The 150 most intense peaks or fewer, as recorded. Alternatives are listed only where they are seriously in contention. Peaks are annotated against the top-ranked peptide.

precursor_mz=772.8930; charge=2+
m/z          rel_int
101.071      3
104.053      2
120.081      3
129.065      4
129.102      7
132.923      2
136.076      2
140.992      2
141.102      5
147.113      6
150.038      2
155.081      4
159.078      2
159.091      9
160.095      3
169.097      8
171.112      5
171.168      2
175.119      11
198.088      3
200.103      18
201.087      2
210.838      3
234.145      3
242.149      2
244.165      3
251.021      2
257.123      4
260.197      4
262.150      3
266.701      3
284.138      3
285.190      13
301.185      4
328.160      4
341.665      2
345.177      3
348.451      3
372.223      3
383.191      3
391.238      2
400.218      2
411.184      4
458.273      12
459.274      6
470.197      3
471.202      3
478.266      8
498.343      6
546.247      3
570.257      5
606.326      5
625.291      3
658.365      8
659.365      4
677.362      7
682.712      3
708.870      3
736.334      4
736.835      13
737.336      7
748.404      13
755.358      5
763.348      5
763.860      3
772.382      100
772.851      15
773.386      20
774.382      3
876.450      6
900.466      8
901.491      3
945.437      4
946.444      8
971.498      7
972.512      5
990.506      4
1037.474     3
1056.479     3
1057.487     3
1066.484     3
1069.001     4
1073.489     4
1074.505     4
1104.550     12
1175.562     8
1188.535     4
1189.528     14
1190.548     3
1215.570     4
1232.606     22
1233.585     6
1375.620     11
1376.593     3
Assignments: 101.071 (a2), 104.053 (imm. M), 129.065 (b2), 129.102 (y1-18), 147.113 (y1), 200.103 (b3), 242.149 (GAI internal), 260.197 (y2), 391.238 (y3), 478.266 (y4), 606.326 (y5), 677.362 (y6), 708.870 (y14^2+), 748.404 (y7), 876.450 (y8), 990.506 (y9), 1104.550 (y10), 1175.562 (y11), 1215.570 (y12-17), 1232.606 (y12)
Suggested sequence: AGAIGANNQAAQSMLK
Match confidence: secure, 99%
Close rivals: n/a
Precursor mass error: -4.0 ppm

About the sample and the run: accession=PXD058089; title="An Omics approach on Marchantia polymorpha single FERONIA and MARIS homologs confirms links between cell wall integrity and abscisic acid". The sample was prepared from Marchantia polymorpha. Sample conditions: run type: fraction series; material: thallus with rhizoids; pooled conditions: Tak-1, Tak-2, Mpfer-1, Mpmri-1; extract: strong cation exchange fractionation; fraction: SCX fraction 6. Protease for the digest: trypsin. Fragmentation: HCD; instrument: Q Exactive Plus.